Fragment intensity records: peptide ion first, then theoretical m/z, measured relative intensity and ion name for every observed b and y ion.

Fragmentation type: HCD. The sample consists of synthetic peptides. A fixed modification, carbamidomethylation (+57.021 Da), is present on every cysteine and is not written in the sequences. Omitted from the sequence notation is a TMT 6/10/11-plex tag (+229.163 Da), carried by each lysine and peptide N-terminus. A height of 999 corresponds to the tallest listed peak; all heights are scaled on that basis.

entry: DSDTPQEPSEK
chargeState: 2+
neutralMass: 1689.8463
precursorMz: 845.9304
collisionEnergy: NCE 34
Mz: [345.1971, 376.2757, 432.2292, 505.3183, 522.2822, 547.2561, 572.8060, 592.3503, 648.3038, 689.4031, 818.4457, 873.4152, 946.5043, 1002.4578, 1043.5570, 1144.6047, 1315.5851, 1346.6637]
rel: [240, 310, 70, 60, 40, 999, 10, 30, 390, 679, 90, 70, 20, 210, 220, 170, 20, 20]
ann: ["b_1", "y_1", "b_2", "y_2", "y_7^2", "b_3", "y_8^2", "y_3", "b_4", "y_4", "y_5", "b_6", "y_6", "b_7", "y_7", "y_8", "b_10", "y_10"]

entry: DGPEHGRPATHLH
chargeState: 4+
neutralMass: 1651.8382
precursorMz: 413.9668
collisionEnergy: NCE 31
Mz: [156.0768, 269.1608, 326.8367, 338.1823, 342.5178, 345.1971, 383.1901, 402.2186, 416.5492, 417.8829, 436.8900, 444.7436, 462.2355, 489.7514, 499.2714, 499.9302, 507.2674, 513.2730, 573.7963, 577.7943, 578.3045, 624.3201, 628.3140, 675.3573, 692.8496]
rel: [999, 97, 32, 32, 242, 290, 64, 741, 32, 48, 145, 306, 210, 64, 32, 97, 32, 387, 48, 97, 48, 322, 258, 32, 338]
ann: ["y_1", "y_2", "b_7^3", "y_6^2", "y_9^3", "b_1", "b_5^2", "b_2", "b_10^3", "y_11^3", "y_12^3", "y_8^2", "b_11^3", "b_7^2", "b_3", "b_12^3", "y_4", "y_9^2", "b_9^2", "y_10^2", "y_5", "b_10^2", "b_4", "y_6", "b_11^2"]

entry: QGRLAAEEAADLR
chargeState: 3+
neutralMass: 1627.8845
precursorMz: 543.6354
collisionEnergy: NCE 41
Mz: [175.1190, 286.1793, 288.2030, 358.2288, 378.2399, 403.2299, 413.7585, 415.2502, 474.2671, 478.2798, 542.8011, 545.3042, 578.3196, 613.8382, 671.3516, 674.3468, 803.3893, 874.4265, 945.4636, 1058.5476, 1084.5948]
rel: [280, 80, 999, 40, 20, 10, 20, 20, 20, 90, 240, 50, 130, 70, 330, 40, 30, 30, 20, 10, 10]
ann: ["y_1", "b_3^2", "y_2", "b_1", "b_5^2", "y_3", "b_6^2", "b_2", "y_4", "b_7^2", "b_8^2", "y_5", "b_9^2", "b_10^2", "b_11^2", "y_6", "y_7", "y_8", "y_9", "y_10", "b_8"]

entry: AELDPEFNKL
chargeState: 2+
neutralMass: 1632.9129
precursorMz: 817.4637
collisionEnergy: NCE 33
Mz: [301.2073, 430.2499, 489.3598, 543.3340, 603.4027, 658.3609, 750.4711, 751.9164, 879.5137, 884.4563, 976.5665, 1031.5247, 1091.5934, 1145.5676, 1204.6775, 1333.7201]
rel: [110, 200, 50, 100, 60, 999, 80, 120, 10, 40, 559, 20, 50, 10, 30, 30]
ann: ["b_1", "b_2", "y_2", "b_3", "y_3", "b_4", "y_4", "b_9^2", "y_5", "b_6", "y_6", "b_7", "y_7", "b_8", "y_8", "y_9"]

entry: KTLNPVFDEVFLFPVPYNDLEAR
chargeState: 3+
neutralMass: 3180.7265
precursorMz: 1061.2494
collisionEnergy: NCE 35
Mz: [175.1190, 246.1561, 344.7415, 401.2836, 458.3050, 488.2827, 489.2380, 506.8314, 556.3656, 587.4281, 603.3097, 629.8998, 660.8328, 687.4133, 717.3526, 751.9346, 801.4688, 875.0030, 880.4159, 915.6028, 931.5450, 977.4687, 1012.6555, 1076.5371, 1111.7240, 1173.5898, 1258.7924, 1320.6583, 1373.8193, 1433.7423, 1502.8619, 1580.8108, 1601.9303, 1679.8792, 1748.9988]
rel: [50, 90, 10, 30, 270, 140, 30, 120, 340, 40, 30, 150, 10, 519, 30, 999, 559, 220, 30, 200, 30, 310, 10, 50, 70, 729, 20, 240, 40, 80, 30, 60, 20, 10, 10]
ann: ["y_1", "y_2", "b_2^2", "b_3^2", "b_4^2", "y_4", "y_8^2", "b_5^2", "b_6^2", "b_1", "y_5", "b_7^2", "y_11^2", "b_8^2", "y_6", "b_9^2", "b_10^2", "b_11^2", "y_7", "b_4", "b_12^2", "y_8", "b_5", "y_9", "b_6", "y_10", "b_7", "y_11", "b_8", "y_12", "b_9", "y_13", "b_10", "y_14", "b_11"]

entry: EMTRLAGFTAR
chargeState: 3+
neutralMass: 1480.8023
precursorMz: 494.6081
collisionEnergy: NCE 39
Mz: [175.1190, 246.1561, 247.6397, 347.2037, 359.2128, 374.2047, 430.7467, 446.2616, 466.2653, 490.2533, 494.2722, 494.7760, 496.7854, 551.2936, 562.3057, 568.3102, 591.3010, 618.8340, 622.3307, 654.3526, 735.4148, 988.5447, 1123.6041]
rel: [999, 110, 20, 170, 330, 390, 30, 40, 50, 400, 380, 430, 70, 659, 300, 370, 180, 380, 659, 200, 330, 10, 20]
ann: ["y_1", "y_2", "y_4^2", "y_3", "b_1", "b_4^2", "b_5^2", "y_8^2", "b_6^2", "b_2", "y_4", "b_7^2", "y_9^2", "y_5", "y_10^2", "b_8^2", "b_3", "b_9^2", "y_6", "b_10^2", "y_7", "b_7", "y_10"]